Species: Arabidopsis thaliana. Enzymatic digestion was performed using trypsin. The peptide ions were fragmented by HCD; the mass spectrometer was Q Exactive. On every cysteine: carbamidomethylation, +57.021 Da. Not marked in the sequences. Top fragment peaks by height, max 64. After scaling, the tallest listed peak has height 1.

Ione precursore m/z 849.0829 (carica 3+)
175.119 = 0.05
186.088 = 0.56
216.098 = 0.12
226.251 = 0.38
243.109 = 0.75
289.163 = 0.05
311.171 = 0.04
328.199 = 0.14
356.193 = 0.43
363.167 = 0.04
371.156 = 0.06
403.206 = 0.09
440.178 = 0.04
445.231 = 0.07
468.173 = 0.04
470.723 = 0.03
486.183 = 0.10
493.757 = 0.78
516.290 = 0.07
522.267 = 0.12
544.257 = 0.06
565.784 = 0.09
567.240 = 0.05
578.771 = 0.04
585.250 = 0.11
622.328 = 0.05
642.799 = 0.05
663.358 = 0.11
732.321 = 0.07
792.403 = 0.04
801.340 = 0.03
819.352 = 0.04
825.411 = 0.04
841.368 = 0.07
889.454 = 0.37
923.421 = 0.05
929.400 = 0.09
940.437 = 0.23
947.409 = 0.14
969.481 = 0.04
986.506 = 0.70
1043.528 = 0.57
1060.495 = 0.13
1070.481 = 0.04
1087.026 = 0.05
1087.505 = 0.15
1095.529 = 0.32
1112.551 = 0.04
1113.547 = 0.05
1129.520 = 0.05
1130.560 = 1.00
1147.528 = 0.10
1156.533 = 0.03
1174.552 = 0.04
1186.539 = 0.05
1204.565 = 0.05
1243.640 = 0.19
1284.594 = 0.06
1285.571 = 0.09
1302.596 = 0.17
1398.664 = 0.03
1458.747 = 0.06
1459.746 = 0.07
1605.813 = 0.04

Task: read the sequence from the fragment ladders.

The precursor ion at m/z 849.0829 carries charge 3+, so its neutral mass is 2544.227 Da.

We read the y series from the C-terminus, starting from water plus a proton (19.018):
y1 175.119: +156.101 = R
y2 289.163: +114.044 = N
y3 403.206: +114.043 = N
y4 516.290: +113.084 = L/I
y5 663.358: +147.068 = F
y6 792.403: +129.045 = E
y7 889.454: +97.051 = P
y8 986.506: +97.052 = P
y9 1043.528: +57.022 = G
y10 1130.560: +87.032 = S
y11 1243.640: +113.080 = L/I
y13 1458.747: +215.107 = a mass that would fit K + S, or N + T, or Q + S
y14 1605.813: +147.066 = F
Remaining mass between the last y ion and MH+: 939.42 = residues left unassigned

b series, read from the N-terminus, beginning at a proton (1.007):
b2 186.088: +185.081 = a mass that would fit A + N, or G + Q
b3 243.109: +57.021 = G
b4 356.193: +113.084 = L/I
b 841.368: +485.175 = residues left unassigned
b 940.437: +99.069 = V
b 1087.505: +147.068 = F
b 1302.596: +215.091 = a mass that would fit N + T, or Q + S

So far the sequence reads <185.081>GL<485.175>VF<215.091>LSGPPEFLNNR, with masses in place of the unread parts. L = Leu or Ile.

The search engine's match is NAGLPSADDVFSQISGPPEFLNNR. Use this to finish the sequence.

NA accounts for the 185.081 gap (calc. 185.080).
PSADD accounts for the 485.175 gap (calc. 485.176).
SQ accounts for the 215.091 gap (calc. 215.091).
Total: 2544.224 Da calculated, 2544.227 Da from the precursor.

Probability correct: 99%
Peak assignments:
  175.119 y1
  186.088 b2
  216.098 internal-SQ
  243.109 b3
  289.163 y2
  328.199 a4
  356.193 b4
  363.167 internal-FSQ
  371.156 internal-PSAD
  403.206 y3
  445.231 y7++
  486.183 internal-PSADD
  493.757 y8++
  516.290 y4
  522.267 y9++
  565.784 y10++
  585.250 internal-PSADDV
  622.328 y11++
  663.358 y5
  792.403 y6
  841.368 b9
  889.454 y7
  940.437 b10
  969.481 y8-NH3
  986.506 y8
  1043.528 y9
  1070.481 b11-NH3
  1087.505 b11
  1095.529 y20++
  1112.551 y10-H2O
  1130.560 y10
  1156.533 b12-H2O
  1243.640 y11
  1284.594 b13-H2O
  1285.571 b13-NH3
  1302.596 b13
  1398.664 b14-NH3
  1458.747 y13
  1459.746 y13 13C
  1605.813 y14